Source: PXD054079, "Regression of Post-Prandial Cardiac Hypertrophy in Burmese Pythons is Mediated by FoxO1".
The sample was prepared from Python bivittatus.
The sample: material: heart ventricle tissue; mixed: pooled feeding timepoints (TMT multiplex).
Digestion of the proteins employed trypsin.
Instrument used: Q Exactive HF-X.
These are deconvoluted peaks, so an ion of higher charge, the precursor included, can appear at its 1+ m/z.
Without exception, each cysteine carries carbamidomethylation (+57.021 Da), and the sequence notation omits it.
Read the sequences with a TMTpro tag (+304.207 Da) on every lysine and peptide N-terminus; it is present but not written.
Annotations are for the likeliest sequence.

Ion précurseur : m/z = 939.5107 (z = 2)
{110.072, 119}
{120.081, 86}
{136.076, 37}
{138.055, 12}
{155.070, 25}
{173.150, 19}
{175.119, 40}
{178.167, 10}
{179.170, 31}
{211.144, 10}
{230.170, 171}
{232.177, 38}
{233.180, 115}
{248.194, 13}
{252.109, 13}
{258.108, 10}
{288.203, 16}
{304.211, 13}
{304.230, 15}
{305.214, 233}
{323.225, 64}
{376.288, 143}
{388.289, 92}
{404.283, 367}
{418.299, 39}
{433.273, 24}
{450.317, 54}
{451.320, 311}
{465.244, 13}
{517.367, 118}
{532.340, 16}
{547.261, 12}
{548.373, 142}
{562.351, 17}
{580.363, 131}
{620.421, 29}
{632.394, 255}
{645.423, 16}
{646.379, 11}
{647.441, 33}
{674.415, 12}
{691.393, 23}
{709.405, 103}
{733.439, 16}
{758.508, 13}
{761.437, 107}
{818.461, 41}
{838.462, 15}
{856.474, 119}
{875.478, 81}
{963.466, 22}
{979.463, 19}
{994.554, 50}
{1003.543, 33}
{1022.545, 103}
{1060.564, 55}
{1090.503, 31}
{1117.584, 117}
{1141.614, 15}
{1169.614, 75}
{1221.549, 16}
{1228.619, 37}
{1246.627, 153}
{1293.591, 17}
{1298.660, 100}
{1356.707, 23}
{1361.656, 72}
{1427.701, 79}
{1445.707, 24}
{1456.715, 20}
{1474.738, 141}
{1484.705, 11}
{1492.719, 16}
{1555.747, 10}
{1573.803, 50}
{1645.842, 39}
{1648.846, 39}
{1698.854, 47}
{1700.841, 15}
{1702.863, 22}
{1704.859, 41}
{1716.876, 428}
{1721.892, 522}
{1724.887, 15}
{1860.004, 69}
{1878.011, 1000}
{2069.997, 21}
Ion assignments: 120.081 (imm(F)), 305.214 (tag ion), 376.288 (a1), 404.283 (b1), 451.320 (y1), 517.367 (b2), 562.351 (y2-H2O), 580.363 (y2), 632.394 (b3), 691.393 (y3-H2O), 709.405 (y3), 733.439 (a4), 761.437 (b4), 818.461 (b5), 838.462 (y4-H2O), 856.474 (y4), 875.478 (b6), 994.554 (a7), 1003.543 (y5), 1022.545 (b7), 1060.564 (y6), 1117.584 (y7), 1141.614 (a8), 1169.614 (b8), 1228.619 (y8-H2O), 1246.627 (y8), 1298.660 (b9), 1361.656 (y9), 1427.701 (b10), 1474.738 (y10), 1878.011 (p)
Ranked matches: {"VLDEGGFFEEK": "confident"}
Elemental formula: C74[13C]14H134N14[15N]4O26
Error: +0.0 ppm
Share of listed intensity explained: 60%
Cleavages seen: 10 of 10
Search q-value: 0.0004
Taxon: Python bivittatus
Order not fixed by the main ion series: none